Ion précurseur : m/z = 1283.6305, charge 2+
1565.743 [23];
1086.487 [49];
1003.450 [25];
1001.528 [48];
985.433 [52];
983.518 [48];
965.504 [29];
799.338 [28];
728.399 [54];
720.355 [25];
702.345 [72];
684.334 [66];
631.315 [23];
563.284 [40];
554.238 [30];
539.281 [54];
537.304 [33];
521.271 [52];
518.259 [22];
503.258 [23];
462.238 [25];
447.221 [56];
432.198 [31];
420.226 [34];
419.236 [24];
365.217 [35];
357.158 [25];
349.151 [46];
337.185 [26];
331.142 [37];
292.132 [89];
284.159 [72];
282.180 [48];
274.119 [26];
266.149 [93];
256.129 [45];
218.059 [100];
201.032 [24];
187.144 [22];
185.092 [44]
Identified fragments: PSV-H2O internal at 266.15; y2 at 292.13; b7-H2O at 702.35; PSV internal at 284.16; PSVY internal at 447.22; b6-H2O at 539.28; PLA internal at 282.18; b10 at 1001.53; b10-H2O at 983.52; y3 at 349.15; b3-H2O at 256.13; b2-H2O at 185.09; y5 at 563.28; y3-H2O at 331.14; y2-H2O at 274.12; PVC(cam) internal at 357.16; b7 at 720.36; y4 at 462.24
Putative peptide: TTAPSVYPLAPVC(cam)GGTTGSSVTLGC(cam)L
Conf.: weak, 60%
Lower-ranked matches: n/a
Precursor neutral mass: 2565.246 Da

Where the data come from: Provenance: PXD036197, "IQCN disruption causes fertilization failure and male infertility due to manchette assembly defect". The sample analysed here came from Mus musculus. The study examines how loss of the IQ-motif protein IQCN causes sperm head defects and fertilization failure. Calmodulin was immunoprecipitated from testes of wild-type and Iqcn knockout mice (two per group) and co-precipitated proteins were quantified label-free by LC-MS to find calmodulin-binding proteins altered by IQCN loss. Experimental condition: strain: C57BL/6J; material: testis; time: 8 weeks of age; extract: calmodulin immunoprecipitation eluate. Peptides were generated by digestion with trypsin. The peptides were measured on Q Exactive HF. Peaks come from MaxQuant's processed lists, in which most multiply charged fragments are given as 1+.